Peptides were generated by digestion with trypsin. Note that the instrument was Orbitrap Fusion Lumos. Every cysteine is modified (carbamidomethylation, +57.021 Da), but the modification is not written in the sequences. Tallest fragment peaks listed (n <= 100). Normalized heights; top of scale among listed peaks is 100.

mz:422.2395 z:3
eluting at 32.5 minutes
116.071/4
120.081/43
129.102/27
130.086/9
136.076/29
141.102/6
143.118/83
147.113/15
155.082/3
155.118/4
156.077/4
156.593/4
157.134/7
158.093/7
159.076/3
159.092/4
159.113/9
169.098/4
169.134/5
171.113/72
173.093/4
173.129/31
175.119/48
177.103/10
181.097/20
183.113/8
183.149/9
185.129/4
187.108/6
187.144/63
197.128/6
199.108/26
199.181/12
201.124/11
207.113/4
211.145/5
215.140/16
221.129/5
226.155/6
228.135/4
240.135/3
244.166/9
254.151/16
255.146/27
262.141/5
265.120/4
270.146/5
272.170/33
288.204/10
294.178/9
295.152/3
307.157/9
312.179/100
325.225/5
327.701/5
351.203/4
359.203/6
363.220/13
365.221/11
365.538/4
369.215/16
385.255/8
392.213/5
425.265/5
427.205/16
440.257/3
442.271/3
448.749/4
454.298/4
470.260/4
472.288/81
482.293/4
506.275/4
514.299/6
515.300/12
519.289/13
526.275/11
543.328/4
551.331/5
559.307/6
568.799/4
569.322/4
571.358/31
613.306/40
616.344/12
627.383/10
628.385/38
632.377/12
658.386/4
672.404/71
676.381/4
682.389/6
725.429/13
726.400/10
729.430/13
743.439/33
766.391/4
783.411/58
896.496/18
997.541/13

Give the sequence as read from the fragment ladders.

The precursor at m/z 422.2395 with charge 3+ has a neutral mass of 1263.697 Da.

y series, read from the C-terminus, beginning at water plus a proton (19.018):
y1 175.119: +156.101 = R
y2 312.179: +137.060 = H
y3 427.205: +115.026 = D
y4 526.275: +99.070 = V
y5 613.306: +87.031 = S
y7 783.411: +170.105 = maybe A + V, or G + L/I; order not shown
y8 896.496: +113.085 = L/I
y9 997.541: +101.045 = T
From the last y ion up to MH+: 267.16 = a gap, left open

b series, N-terminal residue first, counted from a proton (1.007):
b2 171.113: +170.106 = maybe A + V, or G + L/I; order not shown
b4 369.215: +198.102 = maybe P + T; order not shown
b5 482.293: +113.078 = L/I

Between the cleavages of b 171.113 and y 997.541, by the precursor mass: 97.06 = P

Reading, N- to C-terminus: [170.106 Da]PTL[170.105 Da]SVDHR (unresolved stretches are given as masses). L is written for L/I.

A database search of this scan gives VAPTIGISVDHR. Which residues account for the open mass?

170.106 = VA (calculated 170.106)
170.105 = GI (calculated 170.106)
Peptide mass: 1263.694 Da (calculated).

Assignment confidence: 99%
Identified fragments:
- a2, 143.118
- y2++, 156.593
- y1-NH3, 158.093
- b2, 171.113
- y1, 175.119
- int(APT), 270.146
- y2-NH3, 295.152
- y5++, 307.157
- y2, 312.179
- b4-H2O, 351.203
- y10+++, 365.538
- b4, 369.215
- y7++, 392.213
- y3, 427.205
- y8++, 448.749
- b5, 482.293
- y4, 526.275
- y5, 613.306
- y7-NH3, 766.391
- y7, 783.411
- y8, 896.496
- y9, 997.541